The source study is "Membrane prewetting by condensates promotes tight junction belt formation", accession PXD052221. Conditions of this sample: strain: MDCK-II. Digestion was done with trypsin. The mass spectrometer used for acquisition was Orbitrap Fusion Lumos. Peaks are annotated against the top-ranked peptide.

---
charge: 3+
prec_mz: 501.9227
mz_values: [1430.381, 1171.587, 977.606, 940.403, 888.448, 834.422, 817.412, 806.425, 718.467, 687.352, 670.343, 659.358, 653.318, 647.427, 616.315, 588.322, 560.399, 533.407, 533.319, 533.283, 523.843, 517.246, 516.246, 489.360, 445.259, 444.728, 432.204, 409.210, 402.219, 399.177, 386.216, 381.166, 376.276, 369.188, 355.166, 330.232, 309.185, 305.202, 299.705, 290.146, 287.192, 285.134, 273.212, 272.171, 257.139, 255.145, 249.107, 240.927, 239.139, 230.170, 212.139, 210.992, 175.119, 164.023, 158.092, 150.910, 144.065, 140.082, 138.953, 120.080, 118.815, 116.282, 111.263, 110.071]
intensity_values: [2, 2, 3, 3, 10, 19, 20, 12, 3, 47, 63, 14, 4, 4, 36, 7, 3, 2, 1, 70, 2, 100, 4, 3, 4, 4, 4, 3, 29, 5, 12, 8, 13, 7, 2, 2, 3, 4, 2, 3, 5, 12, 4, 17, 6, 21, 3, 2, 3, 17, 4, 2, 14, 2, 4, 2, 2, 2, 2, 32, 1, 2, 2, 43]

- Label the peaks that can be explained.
  y1 175.119, y2 272.171, y3 386.216, y4 533.283, y5 670.343, y6 817.412, y6++ 409.210, y7 888.448, y7++ 444.728, b1 287.192, b2 402.219, b3 517.246, b4 616.315, b5 687.352, b6 834.422, y1-NH3 158.092, y2-NH3 255.145, y3-NH3 369.188, y5-NH3 653.318, a4 588.322, a5 659.358, a6 806.425, internal FH-CO 257.139, internal FH 285.134, internal HFN 399.177, internal FHF 432.204, immonium H 110.071, immonium F 120.080, tag ion 230.170

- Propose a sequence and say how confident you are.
  #1 (tmt)-GN(deam)DVAFHFNPR - 99%